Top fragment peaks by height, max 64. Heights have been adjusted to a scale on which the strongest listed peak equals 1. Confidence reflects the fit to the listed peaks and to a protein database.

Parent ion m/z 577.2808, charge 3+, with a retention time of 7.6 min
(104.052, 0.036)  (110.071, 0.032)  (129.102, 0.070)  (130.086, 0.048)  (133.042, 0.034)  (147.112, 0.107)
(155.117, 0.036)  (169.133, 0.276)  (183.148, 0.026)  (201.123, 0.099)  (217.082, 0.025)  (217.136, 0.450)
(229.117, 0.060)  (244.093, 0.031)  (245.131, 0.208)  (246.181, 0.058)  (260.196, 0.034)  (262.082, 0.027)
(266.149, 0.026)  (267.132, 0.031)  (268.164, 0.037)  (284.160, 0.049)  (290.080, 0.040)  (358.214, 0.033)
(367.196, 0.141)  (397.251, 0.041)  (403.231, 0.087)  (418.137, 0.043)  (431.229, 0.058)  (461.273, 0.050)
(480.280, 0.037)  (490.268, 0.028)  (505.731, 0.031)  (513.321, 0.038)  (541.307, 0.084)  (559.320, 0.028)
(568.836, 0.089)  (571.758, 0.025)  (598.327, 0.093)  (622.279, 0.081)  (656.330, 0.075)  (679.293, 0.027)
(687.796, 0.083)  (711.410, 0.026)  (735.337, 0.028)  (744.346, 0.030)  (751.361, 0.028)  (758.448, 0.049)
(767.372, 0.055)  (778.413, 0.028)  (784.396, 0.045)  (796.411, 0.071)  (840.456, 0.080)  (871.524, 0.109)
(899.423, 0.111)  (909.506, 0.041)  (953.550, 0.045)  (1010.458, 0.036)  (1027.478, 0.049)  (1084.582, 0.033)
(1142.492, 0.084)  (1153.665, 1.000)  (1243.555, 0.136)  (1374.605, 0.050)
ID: VEC(+57.02)EQMLEIHSQVK
Match probability: 99%
PTMs: carbamidomethylation on C3
Calculated mass: 1728.8175 Da
Precursor error: +1.8 ppm
Share of listed intensity explained: 17%
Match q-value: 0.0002
Precursor neutral mass: 1728.821 Da
Identified fragments:
147.112	y1
246.181	y2
461.273	y4
598.327	y5
711.410	y6
840.456	y7
953.550	y8
1084.582	y9
751.361	y12++
229.117	b2
129.102	y1-H2O
130.086	y1-NH3
201.123	a2
104.052	immonium M
110.071	immonium H
133.042	immonium C(cam)

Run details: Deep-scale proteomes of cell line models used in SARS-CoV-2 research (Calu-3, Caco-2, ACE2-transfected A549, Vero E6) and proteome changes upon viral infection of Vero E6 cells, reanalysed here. The sample was digested using trypsin. Spectrometer: Orbitrap Fusion Lumos.